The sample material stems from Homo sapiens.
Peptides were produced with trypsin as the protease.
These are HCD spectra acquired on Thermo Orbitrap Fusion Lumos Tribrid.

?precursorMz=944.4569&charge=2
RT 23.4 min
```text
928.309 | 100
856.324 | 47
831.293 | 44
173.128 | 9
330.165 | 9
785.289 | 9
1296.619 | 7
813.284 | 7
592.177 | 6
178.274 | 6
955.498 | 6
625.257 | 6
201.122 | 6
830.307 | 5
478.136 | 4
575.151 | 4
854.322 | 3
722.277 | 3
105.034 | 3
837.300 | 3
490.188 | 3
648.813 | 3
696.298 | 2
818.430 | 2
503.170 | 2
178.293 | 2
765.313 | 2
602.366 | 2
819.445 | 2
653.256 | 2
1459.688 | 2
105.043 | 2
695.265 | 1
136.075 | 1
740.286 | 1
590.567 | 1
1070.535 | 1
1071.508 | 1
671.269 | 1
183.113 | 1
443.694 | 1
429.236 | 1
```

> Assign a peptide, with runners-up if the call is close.
SIEVYPEDHSELQSVR
Certainty: 0.99

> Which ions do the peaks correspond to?
602.366  y5
818.430  y7
955.498  y8
1070.535  y9
1296.619  y11
648.813  y11++
1459.688  y12
201.122  b2
330.165  b3
429.236  b4
183.113  b2-H2O
173.128  a2
136.075  imm. Y

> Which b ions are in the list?
b2, b3 and b4.

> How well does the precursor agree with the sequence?
Calculated m/z: 944.4578; error: -0.9 ppm.